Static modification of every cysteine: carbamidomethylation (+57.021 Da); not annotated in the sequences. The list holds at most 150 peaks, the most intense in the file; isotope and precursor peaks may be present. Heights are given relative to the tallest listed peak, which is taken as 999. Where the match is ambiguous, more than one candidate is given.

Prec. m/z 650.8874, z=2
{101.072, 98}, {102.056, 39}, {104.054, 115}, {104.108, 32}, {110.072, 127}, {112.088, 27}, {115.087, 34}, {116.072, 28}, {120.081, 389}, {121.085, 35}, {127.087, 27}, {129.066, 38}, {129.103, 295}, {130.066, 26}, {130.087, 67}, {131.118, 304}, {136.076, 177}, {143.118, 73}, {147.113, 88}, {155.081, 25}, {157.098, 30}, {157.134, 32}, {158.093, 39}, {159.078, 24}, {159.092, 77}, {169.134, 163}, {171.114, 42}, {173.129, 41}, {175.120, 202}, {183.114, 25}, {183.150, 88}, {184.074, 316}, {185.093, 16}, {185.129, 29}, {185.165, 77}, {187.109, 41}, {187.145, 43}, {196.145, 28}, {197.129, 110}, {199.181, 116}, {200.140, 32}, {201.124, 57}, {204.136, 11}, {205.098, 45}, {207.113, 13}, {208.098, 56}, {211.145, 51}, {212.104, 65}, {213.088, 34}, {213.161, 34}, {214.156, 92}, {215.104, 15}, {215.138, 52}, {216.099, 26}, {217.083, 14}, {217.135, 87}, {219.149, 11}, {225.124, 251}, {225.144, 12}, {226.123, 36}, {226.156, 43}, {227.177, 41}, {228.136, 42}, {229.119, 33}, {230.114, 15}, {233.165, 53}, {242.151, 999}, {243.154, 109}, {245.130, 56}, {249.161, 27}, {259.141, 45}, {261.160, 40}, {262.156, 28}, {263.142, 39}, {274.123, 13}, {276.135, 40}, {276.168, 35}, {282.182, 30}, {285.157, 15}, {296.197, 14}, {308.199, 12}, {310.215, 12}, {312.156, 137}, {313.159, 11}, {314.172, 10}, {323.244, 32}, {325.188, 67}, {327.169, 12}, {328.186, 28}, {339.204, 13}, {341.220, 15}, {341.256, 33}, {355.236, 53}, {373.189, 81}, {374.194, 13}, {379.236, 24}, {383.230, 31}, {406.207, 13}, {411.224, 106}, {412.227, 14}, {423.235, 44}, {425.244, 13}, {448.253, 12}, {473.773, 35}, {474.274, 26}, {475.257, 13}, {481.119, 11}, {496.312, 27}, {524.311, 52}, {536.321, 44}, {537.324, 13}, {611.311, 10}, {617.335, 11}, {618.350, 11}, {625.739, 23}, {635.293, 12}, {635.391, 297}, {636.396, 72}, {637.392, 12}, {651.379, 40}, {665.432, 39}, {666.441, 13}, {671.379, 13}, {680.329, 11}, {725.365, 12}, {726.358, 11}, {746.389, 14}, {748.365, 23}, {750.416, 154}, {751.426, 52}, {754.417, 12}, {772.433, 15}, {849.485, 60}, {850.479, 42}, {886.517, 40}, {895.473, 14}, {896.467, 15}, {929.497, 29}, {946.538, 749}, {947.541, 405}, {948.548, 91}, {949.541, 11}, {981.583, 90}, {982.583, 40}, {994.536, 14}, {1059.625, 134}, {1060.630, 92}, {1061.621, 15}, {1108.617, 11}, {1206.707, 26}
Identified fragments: 175.120 (y1) | 276.168 (y2) | 423.235 (y3) | 536.321 (y4) | 635.391 (y5) | 750.416 (y6) | 849.485 (y7) | 425.244 (y7++) | 946.538 (y8) | 473.773 (y8++) | 1059.625 (y9) | 242.151 (b2) | 355.236 (b3) | 158.093 (y1-NH3) | 259.141 (y2-NH3) | 406.207 (y3-NH3) | 225.124 (b2-NH3) | 214.156 (a2) | 169.134 (PV-CO internal) | 183.150 (IP-CO internal) | 185.165 (VL-CO internal) | 187.109 (VD-CO internal) | 197.129 (PV internal) | 211.145 (IP internal) | 213.161 (VL internal) | 215.104 (VD internal) | 233.165 (LF-CO internal) | 261.160 (LF internal) | 310.215 (IPV internal) | 312.156 (PVD internal) | 314.172 (VDV internal) | 328.186 (DVL internal) | 339.204 (QIP internal) | 411.224 (PVDV internal) | 475.257 (DVLF internal) | 524.311 (PVDVL internal) | 671.379 (PVDVLF internal) | 101.072 (imm. Q) | 112.088 (imm. R-NH3) | 120.081 (imm. F) | 121.085 (imm. F 13C) | 243.154 (b2 13C) | 313.159 (PVD internal 13C) | 412.227 (PVDV internal 13C) | 474.274 (y8++ 13C) | 537.324 (y4 13C) | 636.396 (y5 13C) | 751.426 (y6 13C) | 947.541 (y8 13C) | 948.548 (y8 13C2) | 1060.630 (y9 13C)
Sequences that fit:
1) LQIPVDVLFTR	confident
Modifications: none | Error: +4.0 ppm | Share of listed intensity explained: 57% | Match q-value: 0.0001 | Protein's organism: Neurospora crassa | Neutral mass: 1299.760 Da

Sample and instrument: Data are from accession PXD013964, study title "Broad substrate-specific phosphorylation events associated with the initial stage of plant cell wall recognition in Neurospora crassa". The sample is from Neurospora crassa. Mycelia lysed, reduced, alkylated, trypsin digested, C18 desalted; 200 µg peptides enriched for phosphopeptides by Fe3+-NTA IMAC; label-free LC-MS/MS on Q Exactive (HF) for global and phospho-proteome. Sample conditions: strain: FGSC 2489; genotype: wild type; medium: Vogel's salts, pre-grown on 2% sucrose; treatment: D-xylose; dose: 2 mM; time: 2 minute. Digest: trypsin.